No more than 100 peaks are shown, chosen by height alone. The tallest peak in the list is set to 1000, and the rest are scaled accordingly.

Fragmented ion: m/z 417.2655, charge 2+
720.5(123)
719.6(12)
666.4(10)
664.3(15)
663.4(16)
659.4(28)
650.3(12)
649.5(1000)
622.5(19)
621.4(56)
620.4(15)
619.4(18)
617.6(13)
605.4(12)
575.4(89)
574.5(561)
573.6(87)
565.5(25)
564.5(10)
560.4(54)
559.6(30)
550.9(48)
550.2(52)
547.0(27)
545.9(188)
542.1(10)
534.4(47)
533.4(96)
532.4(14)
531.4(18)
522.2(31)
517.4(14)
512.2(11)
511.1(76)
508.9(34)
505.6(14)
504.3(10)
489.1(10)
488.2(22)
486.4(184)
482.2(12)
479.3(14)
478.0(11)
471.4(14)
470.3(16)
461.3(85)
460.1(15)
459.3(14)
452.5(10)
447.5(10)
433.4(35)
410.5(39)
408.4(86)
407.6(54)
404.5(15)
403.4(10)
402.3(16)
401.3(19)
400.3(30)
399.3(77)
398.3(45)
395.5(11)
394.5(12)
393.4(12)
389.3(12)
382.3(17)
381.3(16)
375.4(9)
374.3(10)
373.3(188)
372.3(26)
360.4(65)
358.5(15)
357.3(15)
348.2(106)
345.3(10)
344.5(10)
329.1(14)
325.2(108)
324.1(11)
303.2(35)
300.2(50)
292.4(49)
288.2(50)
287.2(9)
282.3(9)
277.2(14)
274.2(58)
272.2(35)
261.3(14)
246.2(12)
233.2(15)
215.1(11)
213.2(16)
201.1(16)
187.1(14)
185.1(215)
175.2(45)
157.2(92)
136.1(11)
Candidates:
* IAYLVVR, high
Modified residues: none
Chemical formula: C40H68N10O9
Calculated monoisotopic mass: 832.5171 Da
Backbone bonds with an ion: 6 of 6
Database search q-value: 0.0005
Neutral mass: 832.516 Da
Residues the ladder does not order: none
Peak annotations: 649.5 y5+ | 185.1 b2+ | 373.3 y3+ | 486.4 y4+ | 720.5 y6+ | 325.2 y5++ | 348.2 b3+ | 157.2 a2+ or y1-H2O+ | 408.4 precursor-H2O++ | 461.3 b4+ | 274.2 y2+ | 560.4 b5+ | 175.2 y1+ | 433.4 a4+ | 659.4 b6+ | 650.3 y5+ M+1 | 374.3 y3+ M+1

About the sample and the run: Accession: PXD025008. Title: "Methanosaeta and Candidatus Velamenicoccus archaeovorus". Sample conditions: run type: fraction series; organism: Methanosaeta and Candidatus Velamenicoccus archaeovorus (enrichment culture); material: cells; medium: methanogenic medium with limonene as carbon source; fraction: gel slice 10. Digestion of the proteins employed trypsin. Instrument: LTQ Orbitrap Velos, CID. Expect fragment mass errors of up to 0.5 m/z.